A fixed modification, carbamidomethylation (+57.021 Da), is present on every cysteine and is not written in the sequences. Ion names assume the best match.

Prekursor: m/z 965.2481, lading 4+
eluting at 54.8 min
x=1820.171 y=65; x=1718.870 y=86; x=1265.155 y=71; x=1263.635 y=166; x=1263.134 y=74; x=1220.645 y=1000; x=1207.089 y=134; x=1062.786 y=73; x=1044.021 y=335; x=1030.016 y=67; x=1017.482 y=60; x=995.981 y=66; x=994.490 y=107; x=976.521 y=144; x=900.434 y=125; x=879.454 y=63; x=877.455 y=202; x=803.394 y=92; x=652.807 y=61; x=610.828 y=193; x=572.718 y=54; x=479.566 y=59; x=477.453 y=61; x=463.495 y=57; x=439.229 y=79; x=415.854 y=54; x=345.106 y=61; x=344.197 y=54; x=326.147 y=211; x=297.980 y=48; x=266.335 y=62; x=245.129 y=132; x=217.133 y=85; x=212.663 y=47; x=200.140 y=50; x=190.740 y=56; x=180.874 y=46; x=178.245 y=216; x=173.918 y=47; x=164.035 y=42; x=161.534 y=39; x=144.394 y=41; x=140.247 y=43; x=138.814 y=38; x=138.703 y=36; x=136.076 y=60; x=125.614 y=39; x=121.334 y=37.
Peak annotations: 1220.645: y11 | 1044.021: b20++ | 326.147: internal PNN | 877.455: y8 | 610.828: y11++ | 1263.635: b24++ isotope | 976.521: y9 | 245.129: internal PF | 900.434: b8 | 994.490: b19++ | 803.394: b15++ | 1718.870: b16 | 217.133: internal PF-CO | 439.229: y8++ | 1263.134: b24++ | 136.076: immonium Y | 344.197: internal PFV
Candidate peptides:
* YFNPIGAHPTAHIGELPN[+0.9840]GVPNNLIPFVTQTAMGIR	0.85
Mods: deamidation on N18
Calculated mass: 3856.9723 Da
Matched intensity: 62%
From protein: UDP-glucose 4-epimerase (galE, A0A2D3LLG2)
Residues: 182-217
Measured neutral mass: 3856.963 Da
Order not shown by the fragments: Y1-H8, P9-E15, P17-G19, P21-L24, P26-F27, T29-R36

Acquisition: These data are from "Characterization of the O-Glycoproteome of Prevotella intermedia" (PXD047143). Sample from Prevotella intermedia ATCC 25611 = DSM 20706. Cells lysed and fractionated; SDS-PAGE into 12 gel segments, in-gel trypsin digestion; Dionex UHPLC with Orbitrap Fusion Lumos, FAIMS, HCD/CID/ETD/EThcD. Sample conditions: strain: ATCC 25611. Enzyme: trypsin. Acquisition instrument: Orbitrap Fusion Lumos.